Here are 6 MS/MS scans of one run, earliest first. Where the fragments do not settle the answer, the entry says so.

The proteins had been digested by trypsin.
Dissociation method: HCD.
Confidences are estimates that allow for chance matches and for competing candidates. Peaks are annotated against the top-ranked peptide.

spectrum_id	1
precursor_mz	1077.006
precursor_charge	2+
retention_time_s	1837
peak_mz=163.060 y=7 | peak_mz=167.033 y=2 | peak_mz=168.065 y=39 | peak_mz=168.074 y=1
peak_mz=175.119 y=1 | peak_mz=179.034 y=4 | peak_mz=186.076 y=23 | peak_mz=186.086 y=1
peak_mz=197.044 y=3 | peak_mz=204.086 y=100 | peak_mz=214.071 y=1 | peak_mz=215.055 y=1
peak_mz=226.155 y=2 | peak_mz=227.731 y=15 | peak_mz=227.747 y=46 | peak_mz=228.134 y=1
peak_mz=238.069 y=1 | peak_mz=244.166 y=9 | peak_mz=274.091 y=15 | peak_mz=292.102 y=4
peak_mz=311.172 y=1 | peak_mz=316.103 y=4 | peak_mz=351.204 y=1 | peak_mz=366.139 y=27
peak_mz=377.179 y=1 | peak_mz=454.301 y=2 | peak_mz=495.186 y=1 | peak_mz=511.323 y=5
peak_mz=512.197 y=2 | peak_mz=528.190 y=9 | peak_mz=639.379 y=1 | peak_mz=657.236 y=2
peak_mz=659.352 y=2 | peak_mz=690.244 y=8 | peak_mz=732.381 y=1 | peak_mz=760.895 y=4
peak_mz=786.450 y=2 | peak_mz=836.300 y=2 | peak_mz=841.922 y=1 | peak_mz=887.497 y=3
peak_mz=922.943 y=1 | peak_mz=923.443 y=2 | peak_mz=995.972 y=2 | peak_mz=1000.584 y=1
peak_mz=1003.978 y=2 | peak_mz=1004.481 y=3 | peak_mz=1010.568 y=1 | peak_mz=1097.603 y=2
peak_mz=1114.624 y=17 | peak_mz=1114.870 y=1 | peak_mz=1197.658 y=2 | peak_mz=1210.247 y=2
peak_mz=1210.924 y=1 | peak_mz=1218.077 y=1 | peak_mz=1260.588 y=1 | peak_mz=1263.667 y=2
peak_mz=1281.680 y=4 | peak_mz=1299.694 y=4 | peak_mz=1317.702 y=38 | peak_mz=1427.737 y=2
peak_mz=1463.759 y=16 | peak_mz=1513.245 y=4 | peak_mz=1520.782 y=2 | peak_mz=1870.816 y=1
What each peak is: 244.166 = y(2) +PK, 454.301 = y(4) +PL, 511.323 = y(5) +G, 639.379 = y(6) +Q, 786.450 = y(7) +F, 887.497 = y(8) +T, 1000.584 = y(9) +L, 228.134 = b(2) +NL, 226.155 = y(2)-H2O, 311.172 = b(3)-H2O, 168.065 = oxonium HexNAc-2H2O, 186.076 = oxonium HexNAc-H2O, 204.086 = oxonium HexNAc, 366.139 = oxonium HexHexNAc, 512.197 = oxonium HexHexNAcFuc, 528.190 = oxonium Hex2HexNAc, 659.352 = Y1^2, 732.381 = Y1+Fuc^2, 760.895 = Y2^2, 841.922 = Y3^2, 922.943 = Y4^2, 1003.978 = Y5^2, 1114.624 = Y0, 1317.702 = Y1, 1463.759 = Y1+Fuc, 1520.782 = Y2, 186.086 = internal QG, 377.179 = internal TFQ, 923.443 = Y4^2 iso1, 1004.481 = Y5^2 iso1
Sequence: NLTFQGPLPK plus an N-glycan near 1038 Da; its composition is open
Match confidence: probable, 90%

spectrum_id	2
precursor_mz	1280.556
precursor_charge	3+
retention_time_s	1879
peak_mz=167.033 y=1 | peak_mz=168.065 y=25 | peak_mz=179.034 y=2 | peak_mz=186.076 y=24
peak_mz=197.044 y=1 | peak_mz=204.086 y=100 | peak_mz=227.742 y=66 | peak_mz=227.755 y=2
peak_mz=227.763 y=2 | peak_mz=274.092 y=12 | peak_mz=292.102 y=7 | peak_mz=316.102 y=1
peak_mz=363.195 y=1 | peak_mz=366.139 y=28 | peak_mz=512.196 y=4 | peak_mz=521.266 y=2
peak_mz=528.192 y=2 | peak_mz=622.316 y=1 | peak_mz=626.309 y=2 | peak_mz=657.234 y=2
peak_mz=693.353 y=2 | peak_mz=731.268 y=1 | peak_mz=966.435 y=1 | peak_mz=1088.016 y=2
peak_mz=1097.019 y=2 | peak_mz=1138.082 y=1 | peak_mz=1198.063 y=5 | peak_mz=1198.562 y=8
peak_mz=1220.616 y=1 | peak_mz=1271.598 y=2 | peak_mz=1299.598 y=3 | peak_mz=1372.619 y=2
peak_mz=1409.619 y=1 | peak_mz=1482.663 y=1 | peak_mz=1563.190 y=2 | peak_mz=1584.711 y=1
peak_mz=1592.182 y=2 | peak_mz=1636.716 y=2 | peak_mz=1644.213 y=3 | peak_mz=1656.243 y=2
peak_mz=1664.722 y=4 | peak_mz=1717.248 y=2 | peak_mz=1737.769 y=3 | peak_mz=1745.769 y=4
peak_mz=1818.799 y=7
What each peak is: 363.195 = y(3) +TSR, 521.266 = y(5) +GT, 622.316 = y(6) +T, 693.353 = y(7) +A, 626.309 = b(7), 1482.663 = b(14)-NH3, 168.065 = oxonium HexNAc-2H2O, 186.076 = oxonium HexNAc-H2O, 204.086 = oxonium HexNAc, 366.139 = oxonium HexHexNAc, 512.196 = oxonium HexHexNAcFuc, 528.192 = oxonium Hex2HexNAc, 1198.063 = Y1^2, 1299.598 = Y2^2, 1372.619 = Y2+Fuc^2, 1198.562 = Y1^2 iso1
Sequence: TPAGDLAFNQC[+57.0215]PLNATGTTSR plus an N-glycan near 1648 Da; its composition is open
Match confidence: probable, 90%

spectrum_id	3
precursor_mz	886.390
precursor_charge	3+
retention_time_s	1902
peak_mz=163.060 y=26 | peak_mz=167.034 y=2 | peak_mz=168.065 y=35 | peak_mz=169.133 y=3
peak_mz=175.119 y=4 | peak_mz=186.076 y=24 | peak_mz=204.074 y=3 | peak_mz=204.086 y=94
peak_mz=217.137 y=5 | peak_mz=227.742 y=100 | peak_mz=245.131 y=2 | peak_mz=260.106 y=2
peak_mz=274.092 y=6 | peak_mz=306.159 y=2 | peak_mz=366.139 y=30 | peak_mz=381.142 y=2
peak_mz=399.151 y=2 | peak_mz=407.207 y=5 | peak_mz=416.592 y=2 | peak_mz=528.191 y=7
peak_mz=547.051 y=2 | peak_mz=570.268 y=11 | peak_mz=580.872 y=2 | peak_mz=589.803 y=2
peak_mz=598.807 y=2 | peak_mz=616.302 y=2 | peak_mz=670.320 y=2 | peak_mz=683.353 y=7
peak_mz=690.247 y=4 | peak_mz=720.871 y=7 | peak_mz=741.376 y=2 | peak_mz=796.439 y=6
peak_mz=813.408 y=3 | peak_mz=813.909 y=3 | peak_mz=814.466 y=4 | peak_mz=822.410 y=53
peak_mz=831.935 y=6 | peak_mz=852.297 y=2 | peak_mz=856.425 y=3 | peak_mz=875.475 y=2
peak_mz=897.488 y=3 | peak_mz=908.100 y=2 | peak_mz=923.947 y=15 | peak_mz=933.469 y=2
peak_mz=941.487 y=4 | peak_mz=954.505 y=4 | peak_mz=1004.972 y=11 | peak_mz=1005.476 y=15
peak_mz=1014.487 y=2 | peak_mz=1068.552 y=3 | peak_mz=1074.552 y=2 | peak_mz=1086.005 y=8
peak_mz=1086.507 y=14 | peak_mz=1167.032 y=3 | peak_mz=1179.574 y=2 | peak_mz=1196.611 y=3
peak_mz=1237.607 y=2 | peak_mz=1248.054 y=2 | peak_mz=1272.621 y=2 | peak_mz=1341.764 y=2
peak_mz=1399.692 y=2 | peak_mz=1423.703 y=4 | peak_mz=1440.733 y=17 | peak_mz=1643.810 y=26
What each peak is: 175.119 = y(1) +R, 306.159 = y(2) +M, 407.207 = y(3) +T, 570.268 = y(4) +Y, 683.353 = y(5) +L, 796.439 = y(6) +I, 897.488 = y(7) +T, 954.505 = y(8) +G, 1068.552 = y(9) +N, 1196.611 = y(10) +Q, 598.807 = y(10)^2, 245.131 = b(2) +IM, 1179.574 = y(10)-NH3, 589.803 = y(10)-H2O^2, 217.137 = a(2), 168.065 = oxonium HexNAc-2H2O, 186.076 = oxonium HexNAc-H2O, 204.086 = oxonium HexNAc, 366.139 = oxonium HexHexNAc, 528.191 = oxonium Hex2HexNAc, 616.302 = Y2^3, 670.320 = Y3^3, 720.871 = Y0^2, 822.410 = Y1^2, 923.947 = Y2^2, 1004.972 = Y3^2, 1086.005 = Y4^2, 1167.032 = Y5^2, 1440.733 = Y0, 1643.810 = Y1, 260.106 = internal MQ, 1005.476 = Y3^2 iso1, 1086.507 = Y4^2 iso1
Sequence: IMQN[+1216.4229]GTILYTMR
Match confidence: probable, 90%
PTMs: an N-glycan of composition HexNAc2Hex5 on N4 | Chemical formula: C108H181N19O53S2 | Matched intensity: 67% | Bonds covered: 10 of 11

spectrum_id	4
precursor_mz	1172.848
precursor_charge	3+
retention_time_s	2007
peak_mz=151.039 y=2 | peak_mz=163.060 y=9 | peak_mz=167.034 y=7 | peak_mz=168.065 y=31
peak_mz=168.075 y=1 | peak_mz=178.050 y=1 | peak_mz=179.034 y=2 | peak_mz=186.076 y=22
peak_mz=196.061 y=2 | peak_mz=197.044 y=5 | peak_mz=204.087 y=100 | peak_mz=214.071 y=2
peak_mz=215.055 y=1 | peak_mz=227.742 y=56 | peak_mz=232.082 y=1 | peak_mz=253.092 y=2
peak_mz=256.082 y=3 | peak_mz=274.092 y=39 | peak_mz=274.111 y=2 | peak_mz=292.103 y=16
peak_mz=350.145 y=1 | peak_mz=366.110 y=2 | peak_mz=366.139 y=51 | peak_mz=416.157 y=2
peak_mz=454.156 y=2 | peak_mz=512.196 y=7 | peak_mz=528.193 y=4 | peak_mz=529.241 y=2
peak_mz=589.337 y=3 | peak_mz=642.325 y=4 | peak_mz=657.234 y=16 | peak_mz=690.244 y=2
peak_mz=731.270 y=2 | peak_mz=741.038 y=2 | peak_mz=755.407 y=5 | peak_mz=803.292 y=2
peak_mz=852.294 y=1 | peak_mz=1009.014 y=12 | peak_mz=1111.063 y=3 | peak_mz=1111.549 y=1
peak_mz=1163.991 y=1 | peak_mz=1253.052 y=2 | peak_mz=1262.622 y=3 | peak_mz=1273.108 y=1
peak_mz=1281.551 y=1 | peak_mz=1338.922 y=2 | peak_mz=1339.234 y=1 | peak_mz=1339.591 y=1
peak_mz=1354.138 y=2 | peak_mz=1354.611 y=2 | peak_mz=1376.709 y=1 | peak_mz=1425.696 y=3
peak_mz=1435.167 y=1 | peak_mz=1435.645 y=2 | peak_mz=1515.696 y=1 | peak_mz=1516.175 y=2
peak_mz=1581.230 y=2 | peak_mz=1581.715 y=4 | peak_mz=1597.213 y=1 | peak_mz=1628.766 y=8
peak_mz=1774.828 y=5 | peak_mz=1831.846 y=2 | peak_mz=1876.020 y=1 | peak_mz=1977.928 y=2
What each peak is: none made
Sequence: no reliable match

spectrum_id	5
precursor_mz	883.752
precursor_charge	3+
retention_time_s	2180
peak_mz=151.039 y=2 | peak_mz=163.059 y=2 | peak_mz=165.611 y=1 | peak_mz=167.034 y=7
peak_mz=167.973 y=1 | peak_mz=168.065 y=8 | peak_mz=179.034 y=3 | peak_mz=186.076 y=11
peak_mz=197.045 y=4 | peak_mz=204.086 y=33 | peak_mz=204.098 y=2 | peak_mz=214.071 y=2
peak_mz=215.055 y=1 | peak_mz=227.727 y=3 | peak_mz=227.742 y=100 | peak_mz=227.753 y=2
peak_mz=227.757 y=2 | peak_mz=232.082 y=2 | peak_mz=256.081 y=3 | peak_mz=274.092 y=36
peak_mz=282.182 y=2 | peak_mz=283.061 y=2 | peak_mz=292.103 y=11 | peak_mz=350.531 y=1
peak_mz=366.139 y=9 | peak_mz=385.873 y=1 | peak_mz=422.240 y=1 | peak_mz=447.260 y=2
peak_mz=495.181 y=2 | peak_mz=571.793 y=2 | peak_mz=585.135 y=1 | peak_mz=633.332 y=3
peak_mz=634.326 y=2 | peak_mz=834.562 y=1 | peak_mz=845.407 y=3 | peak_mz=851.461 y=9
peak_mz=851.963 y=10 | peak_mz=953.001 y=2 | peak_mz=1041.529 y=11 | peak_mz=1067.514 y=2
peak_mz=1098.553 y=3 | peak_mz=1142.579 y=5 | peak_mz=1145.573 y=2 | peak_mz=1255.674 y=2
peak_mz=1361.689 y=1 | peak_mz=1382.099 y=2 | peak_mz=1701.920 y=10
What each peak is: none made
Sequence: unknown

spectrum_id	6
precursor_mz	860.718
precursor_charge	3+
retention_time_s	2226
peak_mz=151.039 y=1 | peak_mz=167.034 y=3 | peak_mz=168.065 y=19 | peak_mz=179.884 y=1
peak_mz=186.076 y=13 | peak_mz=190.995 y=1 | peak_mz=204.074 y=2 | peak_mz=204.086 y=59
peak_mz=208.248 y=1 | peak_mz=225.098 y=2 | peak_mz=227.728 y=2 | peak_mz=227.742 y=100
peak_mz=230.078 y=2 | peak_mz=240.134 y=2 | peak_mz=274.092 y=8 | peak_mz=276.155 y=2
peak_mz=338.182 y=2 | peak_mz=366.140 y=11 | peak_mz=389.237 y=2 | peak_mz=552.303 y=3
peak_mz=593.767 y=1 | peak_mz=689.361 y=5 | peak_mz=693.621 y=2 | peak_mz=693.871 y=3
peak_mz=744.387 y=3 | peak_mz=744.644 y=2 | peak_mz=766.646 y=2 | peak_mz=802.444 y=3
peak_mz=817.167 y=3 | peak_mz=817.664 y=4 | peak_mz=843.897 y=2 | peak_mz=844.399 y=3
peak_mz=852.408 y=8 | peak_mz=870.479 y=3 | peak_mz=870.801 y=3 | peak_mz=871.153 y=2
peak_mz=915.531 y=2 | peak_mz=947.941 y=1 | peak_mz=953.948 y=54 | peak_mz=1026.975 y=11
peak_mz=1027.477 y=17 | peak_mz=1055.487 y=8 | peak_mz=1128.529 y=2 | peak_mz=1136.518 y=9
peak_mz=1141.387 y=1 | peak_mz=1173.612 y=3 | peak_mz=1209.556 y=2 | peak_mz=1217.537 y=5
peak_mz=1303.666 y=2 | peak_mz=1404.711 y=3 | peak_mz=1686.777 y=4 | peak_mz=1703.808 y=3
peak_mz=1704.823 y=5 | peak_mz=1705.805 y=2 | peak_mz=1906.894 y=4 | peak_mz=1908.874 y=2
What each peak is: 276.155 = y(2) +EK, 389.237 = y(3) +L, 552.303 = y(4) +Y, 689.361 = y(5) +H, 802.444 = y(6) +L, 915.531 = y(7) +I, 1173.612 = y(9) +EE, 230.078 = b(2) +DN, 168.065 = oxonium HexNAc-2H2O, 186.076 = oxonium HexNAc-H2O, 204.086 = oxonium HexNAc, 366.140 = oxonium HexHexNAc, 852.408 = Y0^2, 953.948 = Y1^2, 1026.975 = Y1+Fuc^2, 1055.487 = Y2^2, 1136.518 = Y3^2, 1217.537 = Y4^2, 1703.808 = Y0, 1906.894 = Y1, 1027.477 = Y1+Fuc^2 iso1, 1704.823 = Y0 iso1
Sequence: DN[+876.3223]ATEEEILHYLEK
Match confidence: probable, 90%
PTMs: an N-glycan of composition HexNAc2Hex2Fuc1 on N2 | Chemical formula: C108H170N20O52 | Matched intensity: 58% | Bonds covered: 8 of 13